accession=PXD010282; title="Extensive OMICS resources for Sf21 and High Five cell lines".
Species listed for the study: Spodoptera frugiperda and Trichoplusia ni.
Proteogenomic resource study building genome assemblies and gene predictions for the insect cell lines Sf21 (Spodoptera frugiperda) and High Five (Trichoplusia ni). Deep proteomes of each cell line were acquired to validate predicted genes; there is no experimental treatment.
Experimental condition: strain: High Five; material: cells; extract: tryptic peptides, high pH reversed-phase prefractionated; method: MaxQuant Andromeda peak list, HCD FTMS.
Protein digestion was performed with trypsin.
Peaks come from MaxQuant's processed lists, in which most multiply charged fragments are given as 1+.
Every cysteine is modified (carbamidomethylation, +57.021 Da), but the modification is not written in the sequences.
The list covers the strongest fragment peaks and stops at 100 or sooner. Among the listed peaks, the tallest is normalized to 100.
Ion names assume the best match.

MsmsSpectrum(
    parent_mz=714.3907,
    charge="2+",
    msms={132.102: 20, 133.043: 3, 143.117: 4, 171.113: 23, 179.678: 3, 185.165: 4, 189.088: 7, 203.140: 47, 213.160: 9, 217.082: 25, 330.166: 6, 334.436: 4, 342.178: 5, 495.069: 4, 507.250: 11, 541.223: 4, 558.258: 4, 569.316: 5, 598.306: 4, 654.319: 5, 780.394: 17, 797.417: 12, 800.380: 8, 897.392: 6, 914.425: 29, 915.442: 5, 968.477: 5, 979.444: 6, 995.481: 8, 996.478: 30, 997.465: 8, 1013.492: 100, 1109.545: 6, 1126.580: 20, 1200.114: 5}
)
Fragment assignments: 132.102 y1+, 203.140 y2+, 217.082 b2+, 330.166 b3+, 558.258 b6+, 800.380 b8+, 914.425 b9+, 1013.492 b10+, 1126.580 b11+, 541.223 b6-NH3+, 654.319 b7-NH3+, 897.392 b9-NH3+, 995.481 b10-H2O+, 996.478 b10-NH3+, 1109.545 b11-NH3+, 189.088 a2+, 143.117 internal LG-CO, 171.113 internal LG, 185.165 internal VI-CO, 213.160 internal VI, 342.178 internal LGGN
Best match: SELGGNLENVIVAL [very high, 99%]
Formula: C62H106N16O22
Monoisotopic mass: 1426.7668 Da
Error: +0.1 ppm
Bonds covered: 9 of 13
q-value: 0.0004
Protein: Annexin (LOC113499683, A0A7E5W5V9)
Position in protein: 77-90
Taxon: Trichoplusia ni
Observed mass: 1426.767 Da
Order not shown by the fragments: S1-E2, G4-N6, L7-E8